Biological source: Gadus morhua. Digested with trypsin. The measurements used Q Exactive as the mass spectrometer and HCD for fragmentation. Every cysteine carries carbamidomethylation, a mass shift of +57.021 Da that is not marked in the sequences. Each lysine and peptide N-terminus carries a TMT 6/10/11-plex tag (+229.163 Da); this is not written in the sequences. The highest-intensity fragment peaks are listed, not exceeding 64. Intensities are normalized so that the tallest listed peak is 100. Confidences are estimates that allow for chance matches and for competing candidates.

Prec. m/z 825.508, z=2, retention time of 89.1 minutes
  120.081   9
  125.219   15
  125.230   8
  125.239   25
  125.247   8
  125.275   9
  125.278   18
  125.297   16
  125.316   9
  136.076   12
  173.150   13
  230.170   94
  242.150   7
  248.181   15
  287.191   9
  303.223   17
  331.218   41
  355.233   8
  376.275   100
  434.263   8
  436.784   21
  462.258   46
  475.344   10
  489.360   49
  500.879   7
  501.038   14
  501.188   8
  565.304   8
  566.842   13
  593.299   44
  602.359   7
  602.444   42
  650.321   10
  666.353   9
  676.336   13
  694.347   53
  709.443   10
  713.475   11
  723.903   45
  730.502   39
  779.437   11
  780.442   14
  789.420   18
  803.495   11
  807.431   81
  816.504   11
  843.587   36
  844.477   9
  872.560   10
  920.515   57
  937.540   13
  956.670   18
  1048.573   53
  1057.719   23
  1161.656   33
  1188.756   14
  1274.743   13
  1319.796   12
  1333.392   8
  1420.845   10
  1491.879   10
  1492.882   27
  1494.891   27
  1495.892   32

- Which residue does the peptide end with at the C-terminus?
  Lysine, K.

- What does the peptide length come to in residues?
  10 residues long.

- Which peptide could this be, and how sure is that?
  TMMTLLQLLK (confidence 0.99)

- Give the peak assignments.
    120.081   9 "none"
  125.219   15 "none"
  125.230   8 "none"
  125.239   25 "none"
  125.247   8 "none"
  125.275   9 "none"
  125.278   18 "none"
  125.297   16 "none"
  125.316   9 "none"
  136.076   12 "none"
  173.150   13 "none"
  230.170   94 "whole tag"
  242.150   7 "internal LQ"
  248.181   15 "none"
  287.191   9 "none"
  303.223   17 "a1"
  331.218   41 "b1"
  355.233   8 "internal LLQ"
  376.275   100 "y1"
  434.263   8 "a2"
  436.784   21 "none"
  462.258   46 "b2"
  475.344   10 "none"
  489.360   49 "y2"
  500.879   7 "none"
  501.038   14 "none"
  501.188   8 "none"
  565.304   8 "a3"
  566.842   13 "none"
  593.299   44 "b3"
  602.359   7 "none"
  602.444   42 "y3"
  650.321   10 "none"
  666.353   9 "a4"
  676.336   13 "b4-H2O"
  694.347   53 "b4"
  709.443   10 "none"
  713.475   11 "y4-NH3"
  723.903   45 "none"
  730.502   39 "y4"
  779.437   11 "a5"
  780.442   14 "none"
  789.420   18 "b5-H2O"
  803.495   11 "none"
  807.431   81 "b5"
  816.504   11 "precursor-H2O^2"
  843.587   36 "y5"
  844.477   9 "none"
  872.560   10 "none"
  920.515   57 "b6"
  937.540   13 "none"
  956.670   18 "y6"
  1048.573   53 "b7"
  1057.719   23 "y7"
  1161.656   33 "b8"
  1188.756   14 "y8"
  1274.743   13 "b9"
  1319.796   12 "y9"
  1333.392   8 "none"
  1420.845   10 "none"
  1491.879   10 "none"
  1492.882   27 "none"
  1494.891   27 "none"
  1495.892   32 "none"

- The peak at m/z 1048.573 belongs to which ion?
  mz=1048.573; ion=b7; description=the first 7 residues (TMMTLLQ), charge 1+

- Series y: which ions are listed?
  y1, y2, y3, y4, y5, y6, y7, y8 and y9.

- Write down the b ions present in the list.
  b1, b2, b3, b4, b5, b6, b7, b8 and b9.